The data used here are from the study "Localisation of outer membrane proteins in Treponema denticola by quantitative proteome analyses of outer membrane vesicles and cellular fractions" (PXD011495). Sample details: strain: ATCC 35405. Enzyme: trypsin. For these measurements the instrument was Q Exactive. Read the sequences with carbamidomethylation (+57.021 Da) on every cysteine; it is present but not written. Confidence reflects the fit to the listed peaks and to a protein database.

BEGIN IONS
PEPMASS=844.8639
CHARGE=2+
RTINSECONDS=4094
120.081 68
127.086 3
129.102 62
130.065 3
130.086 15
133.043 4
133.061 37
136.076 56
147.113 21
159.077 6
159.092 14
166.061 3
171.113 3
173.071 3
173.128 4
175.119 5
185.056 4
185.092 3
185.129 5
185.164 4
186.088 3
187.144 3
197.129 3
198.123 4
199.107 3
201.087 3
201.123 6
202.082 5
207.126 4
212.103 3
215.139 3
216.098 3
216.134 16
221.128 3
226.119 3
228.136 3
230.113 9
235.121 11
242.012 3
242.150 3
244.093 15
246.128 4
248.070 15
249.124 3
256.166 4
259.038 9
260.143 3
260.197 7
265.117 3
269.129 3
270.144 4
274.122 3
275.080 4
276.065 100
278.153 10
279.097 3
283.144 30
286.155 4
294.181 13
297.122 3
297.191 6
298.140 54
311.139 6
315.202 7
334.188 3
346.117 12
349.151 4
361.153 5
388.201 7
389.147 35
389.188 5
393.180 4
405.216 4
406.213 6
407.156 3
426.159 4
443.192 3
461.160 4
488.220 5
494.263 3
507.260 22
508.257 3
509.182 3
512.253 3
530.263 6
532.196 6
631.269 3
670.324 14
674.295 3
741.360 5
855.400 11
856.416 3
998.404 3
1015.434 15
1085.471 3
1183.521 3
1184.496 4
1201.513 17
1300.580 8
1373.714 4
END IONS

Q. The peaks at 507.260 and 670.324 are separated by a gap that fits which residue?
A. Gap 163.064: tyrosine (Y), residue mass 163.063.

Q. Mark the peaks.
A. 147.11: y1; 278.15: y2; 406.21: y3; 507.26: y4; 670.32: y5; 741.36: y6; 855.40: y7; 1015.43: y8; 1201.51: y9; 1300.58: y10; 276.07: b2; 389.15: b3; 488.22: b4; 674.30: b5; 129.10: y1-H2O; 130.09: y1-NH3; 260.14: y2-H2O; 388.20: y3-H2O; 389.19: y3-NH3; 998.40: y8-NH3; 1184.50: y9-NH3; 248.07: a2; 361.15: a3; 186.09: int NA; 212.10: int TQ-H2O; 230.11: int TQ; 246.13: int CI-CO; 265.12: int YT; 274.12: int CI; 275.08: int CN; 286.16: int VW; 346.12: int CNA; 349.15: int NAY; 393.18: int YTQ; 461.16: int WCN; 509.18: int CNAY; 532.20: int WCNA; 133.04: immonium C(cam); 136.08: immonium Y; 159.09: immonium W

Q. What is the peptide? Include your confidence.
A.
1. DCIVWCNAYTQMK 99%

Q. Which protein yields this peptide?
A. Sulfatase-modifying factor enzyme-like domain-containing protein (TDE_0945, Q73P54), residues 166 to 178.

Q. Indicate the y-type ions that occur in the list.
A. y1, y2, y3, y4, y5, y6, y7, y8, y9 and y10.

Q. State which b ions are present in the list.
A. b2, b3, b4 and b5.

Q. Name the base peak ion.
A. Peak at m/z 276.065, assigned b2: the first 2 residues (DC), charge 1+.